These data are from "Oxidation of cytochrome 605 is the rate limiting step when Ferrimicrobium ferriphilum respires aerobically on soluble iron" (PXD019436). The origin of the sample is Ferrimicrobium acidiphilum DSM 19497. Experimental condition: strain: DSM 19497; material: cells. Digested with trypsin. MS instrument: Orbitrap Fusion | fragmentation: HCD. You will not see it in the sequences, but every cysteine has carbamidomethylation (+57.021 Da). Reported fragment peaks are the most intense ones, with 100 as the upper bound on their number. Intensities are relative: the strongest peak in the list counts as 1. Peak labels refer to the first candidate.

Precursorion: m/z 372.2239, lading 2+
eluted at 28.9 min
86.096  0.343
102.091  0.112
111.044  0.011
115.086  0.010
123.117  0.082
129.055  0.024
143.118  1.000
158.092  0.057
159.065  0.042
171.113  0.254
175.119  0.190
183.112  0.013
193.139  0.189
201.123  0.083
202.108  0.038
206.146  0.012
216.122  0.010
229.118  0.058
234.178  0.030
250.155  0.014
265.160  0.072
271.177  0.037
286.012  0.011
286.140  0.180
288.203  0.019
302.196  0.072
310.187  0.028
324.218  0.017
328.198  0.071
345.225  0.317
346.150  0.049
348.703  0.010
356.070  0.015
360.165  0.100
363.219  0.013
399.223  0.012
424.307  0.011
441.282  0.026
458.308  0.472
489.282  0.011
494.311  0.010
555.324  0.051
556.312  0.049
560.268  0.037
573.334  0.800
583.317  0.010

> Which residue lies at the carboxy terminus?
R, that is, arginine.

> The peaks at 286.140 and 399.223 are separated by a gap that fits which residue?
Taking the difference yields 113.083, in agreement with leucine or isoleucine (L/I), residue mass 113.084.

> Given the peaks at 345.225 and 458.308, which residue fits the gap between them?
Taking the difference yields 113.083, in agreement with leucine or isoleucine (L/I), residue mass 113.084.

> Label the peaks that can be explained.
mz,ion
175.12,y1 +R
288.20,y2 +L
345.23,y3 +G
458.31,y4 +L
573.33,y5 +D
171.11,b2 +GL
286.14,b3 +D
399.22,b4 +L
158.09,y1-NH3
271.18,y2-NH3
328.20,y3-NH3
441.28,y4-NH3
555.32,y5-H2O
556.31,y5-NH3
143.12,a2
363.22,prec-H2O²⁺
201.12,internal-LD-CO
229.12,internal-LD
86.10,immonium L/I

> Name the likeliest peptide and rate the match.
GLDLGLR
Certainty: 99%
Alternatives: none

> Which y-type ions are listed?
y1, y2, y3, y4 and y5.

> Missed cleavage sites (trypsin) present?
No missed cleavages.

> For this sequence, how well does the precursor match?
Theoretical m/z 372.2241; mass error -0.7 ppm.

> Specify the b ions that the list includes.
b2, b3 and b4.